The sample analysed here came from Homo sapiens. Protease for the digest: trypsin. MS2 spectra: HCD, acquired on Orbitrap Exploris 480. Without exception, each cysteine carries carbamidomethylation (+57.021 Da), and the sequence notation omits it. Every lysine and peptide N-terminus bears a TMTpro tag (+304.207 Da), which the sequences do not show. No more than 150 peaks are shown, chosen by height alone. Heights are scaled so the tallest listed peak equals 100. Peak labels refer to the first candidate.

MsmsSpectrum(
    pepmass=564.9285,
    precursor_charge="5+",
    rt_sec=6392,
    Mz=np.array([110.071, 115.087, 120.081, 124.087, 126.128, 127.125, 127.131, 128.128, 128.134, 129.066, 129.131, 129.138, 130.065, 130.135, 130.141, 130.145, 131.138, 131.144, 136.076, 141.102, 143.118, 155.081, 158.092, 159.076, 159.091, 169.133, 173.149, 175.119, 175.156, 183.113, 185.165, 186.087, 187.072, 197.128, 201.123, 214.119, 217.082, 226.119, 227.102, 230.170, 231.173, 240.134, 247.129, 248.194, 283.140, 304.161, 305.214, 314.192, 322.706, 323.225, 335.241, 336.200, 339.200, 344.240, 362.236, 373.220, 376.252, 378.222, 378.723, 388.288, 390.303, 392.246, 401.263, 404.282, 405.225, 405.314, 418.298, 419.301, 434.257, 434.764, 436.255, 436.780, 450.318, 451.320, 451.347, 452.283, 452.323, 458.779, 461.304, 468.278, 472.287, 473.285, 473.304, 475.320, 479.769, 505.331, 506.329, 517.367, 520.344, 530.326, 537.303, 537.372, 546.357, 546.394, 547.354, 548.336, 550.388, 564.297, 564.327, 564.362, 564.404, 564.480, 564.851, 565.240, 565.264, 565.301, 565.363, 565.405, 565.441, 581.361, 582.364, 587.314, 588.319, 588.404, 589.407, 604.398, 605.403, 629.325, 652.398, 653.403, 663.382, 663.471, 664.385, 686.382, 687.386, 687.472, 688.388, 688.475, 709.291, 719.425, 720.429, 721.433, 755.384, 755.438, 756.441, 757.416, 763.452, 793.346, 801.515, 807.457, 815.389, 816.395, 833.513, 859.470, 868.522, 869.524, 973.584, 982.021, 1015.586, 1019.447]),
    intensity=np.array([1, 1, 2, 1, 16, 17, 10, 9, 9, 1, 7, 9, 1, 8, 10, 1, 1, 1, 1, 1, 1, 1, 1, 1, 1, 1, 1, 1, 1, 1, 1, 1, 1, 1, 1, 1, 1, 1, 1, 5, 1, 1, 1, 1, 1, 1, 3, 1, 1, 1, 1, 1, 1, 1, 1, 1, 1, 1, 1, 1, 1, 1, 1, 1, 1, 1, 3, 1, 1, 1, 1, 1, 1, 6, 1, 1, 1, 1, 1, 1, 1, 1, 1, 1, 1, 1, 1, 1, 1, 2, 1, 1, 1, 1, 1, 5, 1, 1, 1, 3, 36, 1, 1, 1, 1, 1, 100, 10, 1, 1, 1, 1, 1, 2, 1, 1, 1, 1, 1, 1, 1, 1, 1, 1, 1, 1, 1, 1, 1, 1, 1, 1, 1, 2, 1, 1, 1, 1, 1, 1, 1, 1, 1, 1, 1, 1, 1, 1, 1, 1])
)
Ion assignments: y1 451.320, y2 550.388, y3 663.471, b1 404.282, b2 517.367, b3 588.404, b4 687.472, b5 801.515, b15-H2O^2 859.470, internal PAHV 405.225, H immonium 110.071, intact tag 305.214, reporter ion 126.128, reporter ion 127.125, reporter ion 127.131, reporter ion 128.128, reporter ion 128.134, reporter ion 129.131, reporter ion 129.138, reporter ion 130.135, reporter ion 130.141, reporter ion 130.145, reporter ion 131.138, reporter ion 131.144, y1 13C 452.323, b3 13C 589.407, b4 13C 688.475
Peptide call: VLAVNAAGESDPAHVPEPVLVK
Estimated probability: 90%
Modifications: only the fixed ones
Chemical formula: C115[13C]14H212N28[15N]4O37
Theoretical neutral mass: 2819.6042 Da
Precursor mass error: +0.7 ppm
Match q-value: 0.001
Species: Homo sapiens
Residues whose order the peaks leave open: A6-V19
Looks chimeric with: SLVDLTAVDVPTR, 3+, precursor 564.00. Ions: y1 175.119, y3 373.220, y4 472.287, b2 505.331, y5 587.314, b3 604.398, y6 686.382, b4 719.425, y7 757.416